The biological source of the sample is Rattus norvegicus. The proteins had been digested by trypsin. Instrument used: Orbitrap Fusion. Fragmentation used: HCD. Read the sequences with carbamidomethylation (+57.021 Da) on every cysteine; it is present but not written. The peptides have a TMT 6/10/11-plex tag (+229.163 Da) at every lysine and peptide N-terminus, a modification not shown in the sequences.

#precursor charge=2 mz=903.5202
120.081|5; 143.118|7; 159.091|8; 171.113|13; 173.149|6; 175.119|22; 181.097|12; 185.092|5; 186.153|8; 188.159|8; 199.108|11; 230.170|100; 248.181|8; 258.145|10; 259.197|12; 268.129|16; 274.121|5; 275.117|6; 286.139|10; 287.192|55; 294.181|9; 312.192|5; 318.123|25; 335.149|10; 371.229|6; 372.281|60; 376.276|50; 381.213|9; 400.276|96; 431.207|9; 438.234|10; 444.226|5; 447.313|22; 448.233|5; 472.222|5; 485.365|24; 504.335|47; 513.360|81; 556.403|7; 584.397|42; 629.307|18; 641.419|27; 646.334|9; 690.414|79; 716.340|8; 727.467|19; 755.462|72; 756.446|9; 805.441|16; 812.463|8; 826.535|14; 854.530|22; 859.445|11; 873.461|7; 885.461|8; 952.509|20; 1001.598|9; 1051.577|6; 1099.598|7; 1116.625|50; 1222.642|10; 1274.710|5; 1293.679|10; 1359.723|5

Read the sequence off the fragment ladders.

The 2+ precursor ion, m/z 903.5202, has neutral mass 1805.026 Da.

y ions: C-terminus first, starting mass water plus a proton (19.018):
y1 376.276: +357.258 = K(+229.16)
y2 447.313: +71.037 = A
y3 504.335: +57.022 = G
y4 690.414: +186.079 = W
y5 805.441: +115.027 = D
y6 952.509: +147.068 = F
y7 1051.577: +99.068 = V
y9 1222.642: +171.065 = possibly G + N
y10 1293.679: +71.037 = A
Taking the last y ion from MH+ leaves 512.35 = an unassigned stretch

b series read N-terminus first; origin at a proton (1.007):
b1 287.192: +286.185 = G with the terminal +229.16
b2 400.276: +113.084 = L/I
b3 513.360: +113.084 = L/I
b4 584.397: +71.037 = A
b5 641.419: +57.022 = G
b6 755.462: +114.043 = N
b7 854.530: +99.068 = V
b8 1001.598: +147.068 = F
b9 1116.625: +115.027 = D
b11 1359.723: +243.098 = possibly D + Q, or E + N, or G + W
Remaining mass between the last b ion and MH+ - H2O: 428.30 = possibly A + K(+229.16)

The peptide matched here is GLLAGNVFDWGAK; its mass is calculated as 1805.024 Da. The steps do not tell L from I, so the letters chosen there are not shown by the ladders.

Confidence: secure
Ions assigned:
| m/z | ion |
|---|---|
| 230.17 | cleaved tag |
| 400.28 | b_2 |
| 513.36 | b_3 |
| 690.41 | y_4 |
| 755.46 | b_6 |
| 372.28 | a_2 |
| 287.19 | b_1 |
| 376.28 | y_1 |
| 1116.63 | b_9 |
| 504.34 | y_3 |
| 584.40 | b_4 |
| 641.42 | b_5 |
| 485.37 | a_3 |
| 854.53 | b_7 |
| 447.31 | y_2 |
| 952.51 | y_6 |
| 727.47 | a_6 |
| 805.44 | y_5 |
| 826.54 | a_7 |
| 259.20 | a_1 |
| 1293.68 | y_10 |
| 1222.64 | y_9 |
| 1001.60 | b_8 |
| 159.09 | immonium W |
| 1099.60 | b_9-NH3 |
| 556.40 | a_4 |
| 1051.58 | y_7 |
| 120.08 | immonium F |
| 1359.72 | b_11 |